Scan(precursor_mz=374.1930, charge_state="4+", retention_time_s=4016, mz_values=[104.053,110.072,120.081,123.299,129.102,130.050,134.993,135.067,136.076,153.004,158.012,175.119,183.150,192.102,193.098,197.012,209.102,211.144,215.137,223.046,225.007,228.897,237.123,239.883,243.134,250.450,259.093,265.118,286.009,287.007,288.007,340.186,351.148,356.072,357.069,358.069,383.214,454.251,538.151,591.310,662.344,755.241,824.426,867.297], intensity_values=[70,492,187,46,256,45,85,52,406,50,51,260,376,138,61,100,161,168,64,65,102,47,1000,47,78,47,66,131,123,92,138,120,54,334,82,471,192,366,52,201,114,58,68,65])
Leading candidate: TYPLEEVAHAHAR
Conf.: 0.99
PTMs: none; Calculated mass: 1492.7423 Da; Bonds covered: 6 of 12; Organism: Leishmania tarentolae; Observed mass: 1492.743 Da; Order not fixed by the main ion series: T1-Y2, P3-V7, H11-A12
Explained peaks: 110.07 (imm H); 136.08 (imm Y); 175.12 (y1); 183.15 (internal PL-CO); 209.10 (internal AH); 211.14 (internal PL); 215.14 (internal LE-CO); 237.12 (a2); 243.13 (internal LE); 259.09 (internal EE); 265.12 (b2); 340.19 (internal PLE); 383.21 (y3); 454.25 (y4); 591.31 (y5); 662.34 (y6)

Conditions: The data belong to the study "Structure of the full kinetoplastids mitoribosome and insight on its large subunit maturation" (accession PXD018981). The study covers Leishmania tarentolae and Trypanosoma cruzi cruzi. For digestion, trypsin was used. Fragmentation: HCD; instrument: Q Exactive.